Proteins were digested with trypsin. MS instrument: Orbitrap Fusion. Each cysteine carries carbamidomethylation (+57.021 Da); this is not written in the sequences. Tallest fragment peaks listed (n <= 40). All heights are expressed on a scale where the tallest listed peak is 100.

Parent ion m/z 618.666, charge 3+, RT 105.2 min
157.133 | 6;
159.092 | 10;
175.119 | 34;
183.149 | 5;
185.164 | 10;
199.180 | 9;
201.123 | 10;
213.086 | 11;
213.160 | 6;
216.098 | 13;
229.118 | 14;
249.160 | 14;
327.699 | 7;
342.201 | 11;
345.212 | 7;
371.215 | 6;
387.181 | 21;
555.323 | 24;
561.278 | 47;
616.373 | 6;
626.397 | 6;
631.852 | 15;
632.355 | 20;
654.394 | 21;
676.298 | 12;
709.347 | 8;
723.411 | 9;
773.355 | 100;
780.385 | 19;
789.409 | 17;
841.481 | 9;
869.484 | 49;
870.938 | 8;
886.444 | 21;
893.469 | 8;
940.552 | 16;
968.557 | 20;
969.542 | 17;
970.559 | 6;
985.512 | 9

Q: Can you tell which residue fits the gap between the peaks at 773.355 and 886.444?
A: The spacing of 113.089 matches leucine or isoleucine (L/I), whose residue mass is 113.084.

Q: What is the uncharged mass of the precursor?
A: 1852.976 Da, which is the difference m/z − 1.00728 multiplied by 3.

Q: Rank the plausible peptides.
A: {"ARDVLVSQVLPDWAER": "99%"}

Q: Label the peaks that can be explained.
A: 159.092 is imm(W) | 175.119 is y1+ | 185.164 is internal VL-CO | 213.086 is internal PD | 213.160 is internal VL | 216.098 is internal SQ | 327.699 is b6++ | 371.215 is b7++ | 387.181 is y6++ | 555.323 is b5+ | 561.278 is y4+ | 626.397 is a6+ | 654.394 is b6+ | 676.298 is y5+ | 723.411 is b7-H2O+ | 773.355 is y6+ | 841.481 is a8+ | 869.484 is b8+ | 886.444 is y7+ | 940.552 is a9+ | 968.557 is b9+ | 985.512 is y8+
Likely interfering peptide: LDLIALEYER/2 at m/z 617.84, with 229.118 is b2+ | 342.201 is b3+ | 709.347 is y5+ | 780.385 is y6+ | 893.469 is y7+